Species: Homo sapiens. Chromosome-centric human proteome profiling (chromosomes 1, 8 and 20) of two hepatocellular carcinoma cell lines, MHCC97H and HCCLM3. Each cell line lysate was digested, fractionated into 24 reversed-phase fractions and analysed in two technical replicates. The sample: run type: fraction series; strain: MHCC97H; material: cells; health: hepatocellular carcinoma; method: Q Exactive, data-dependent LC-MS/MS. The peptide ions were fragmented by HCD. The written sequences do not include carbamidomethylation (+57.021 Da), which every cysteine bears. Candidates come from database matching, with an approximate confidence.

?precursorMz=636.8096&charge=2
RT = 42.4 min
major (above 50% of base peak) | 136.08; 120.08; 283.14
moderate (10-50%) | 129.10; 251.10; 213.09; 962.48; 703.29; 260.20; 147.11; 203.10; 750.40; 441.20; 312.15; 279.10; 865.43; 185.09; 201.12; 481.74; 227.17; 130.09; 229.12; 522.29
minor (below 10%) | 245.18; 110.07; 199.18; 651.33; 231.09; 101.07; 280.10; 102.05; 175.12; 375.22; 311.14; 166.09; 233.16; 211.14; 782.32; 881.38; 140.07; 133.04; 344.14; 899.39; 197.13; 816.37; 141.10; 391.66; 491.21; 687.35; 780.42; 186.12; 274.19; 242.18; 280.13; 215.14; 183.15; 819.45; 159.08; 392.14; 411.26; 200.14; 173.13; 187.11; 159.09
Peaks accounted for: 147.11 y1 +K, 260.20 y2 +I, 375.22 y3 +D, 522.29 y4 +F, 651.33 y5 +E, 750.40 y6 +V, 865.43 y7 +D, 962.48 y8 +P, 481.74 y8^2+, 311.14 b2 +YF, 129.10 y1-H2O, 130.09 y1-NH3, 242.18 y2-H2O, 283.14 a2, 185.09 int(PD-CO), 201.12 int(VE-CO), 213.09 int(PD), 229.12 int(VE), 312.15 int(PDV), 344.14 int(DVE), 392.14 int(EFD), 441.20 int(PDVE), 491.21 int(DVEF), 703.29 int(PDVEFD), 102.05 imm. E, 120.08 imm. F, 136.08 imm. Y
Peptide: YFPDVEFDIK
Confidence: confident
Lower-ranked matches: none
Mods: none | Elemental formula: C62H85N11O18 | Calculated monoisotopic mass: 1271.6074 Da | Matched intensity: 70% | Protein: Neuroblast differentiation-associated protein AHNAK (AHNAK, Q09666) | Protein's organism: Homo sapiens | Neutral mass: 1271.605 Da